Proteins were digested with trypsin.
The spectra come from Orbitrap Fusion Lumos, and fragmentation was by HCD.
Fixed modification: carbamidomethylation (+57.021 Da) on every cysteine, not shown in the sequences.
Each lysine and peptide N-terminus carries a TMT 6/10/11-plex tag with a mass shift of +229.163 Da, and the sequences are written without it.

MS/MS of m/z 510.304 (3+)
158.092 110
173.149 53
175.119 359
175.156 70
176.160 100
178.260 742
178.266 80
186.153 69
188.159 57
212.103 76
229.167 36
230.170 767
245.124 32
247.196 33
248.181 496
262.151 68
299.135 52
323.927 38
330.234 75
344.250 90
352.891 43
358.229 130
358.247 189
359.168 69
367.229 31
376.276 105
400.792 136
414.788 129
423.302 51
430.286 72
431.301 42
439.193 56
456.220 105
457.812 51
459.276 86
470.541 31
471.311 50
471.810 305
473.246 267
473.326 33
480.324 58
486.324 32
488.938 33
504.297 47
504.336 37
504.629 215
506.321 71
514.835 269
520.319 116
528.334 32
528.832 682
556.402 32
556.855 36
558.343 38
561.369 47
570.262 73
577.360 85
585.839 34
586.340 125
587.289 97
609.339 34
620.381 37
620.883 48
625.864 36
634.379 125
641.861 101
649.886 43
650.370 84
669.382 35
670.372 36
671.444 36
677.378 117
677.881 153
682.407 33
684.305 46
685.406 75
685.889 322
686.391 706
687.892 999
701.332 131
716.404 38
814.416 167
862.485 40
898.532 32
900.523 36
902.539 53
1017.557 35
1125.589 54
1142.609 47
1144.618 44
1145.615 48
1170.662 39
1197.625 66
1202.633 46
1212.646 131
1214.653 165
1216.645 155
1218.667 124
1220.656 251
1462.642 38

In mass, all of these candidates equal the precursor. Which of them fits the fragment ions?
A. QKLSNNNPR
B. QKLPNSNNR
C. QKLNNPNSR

C, peptide QKLNNPNSR.

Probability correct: 99%
Assignments: y1+ at 175.119, y2+ at 262.151, y4+ at 473.246, y5+ at 587.289, y6+ at 701.332, y7+ at 814.416, y8++ at 586.340, b1+ at 358.229, b2++ at 358.247, b3++ at 414.788, b4++ at 471.810, b5++ at 528.832, b6++ at 577.360, b7++ at 634.379, y1-NH3+ at 158.092, y2-NH3+ at 245.124, y3-NH3+ at 359.168, y4-NH3+ at 456.220, y5-NH3+ at 570.262, y6-NH3+ at 684.305, b5-NH3++ at 520.319, b7-NH3++ at 625.864, b8-NH3++ at 669.382, a1+ at 330.234, prec-H2O+++ at 504.297, prec-NH3+++ at 504.629, internal PNS at 299.135, cleaved tag at 230.170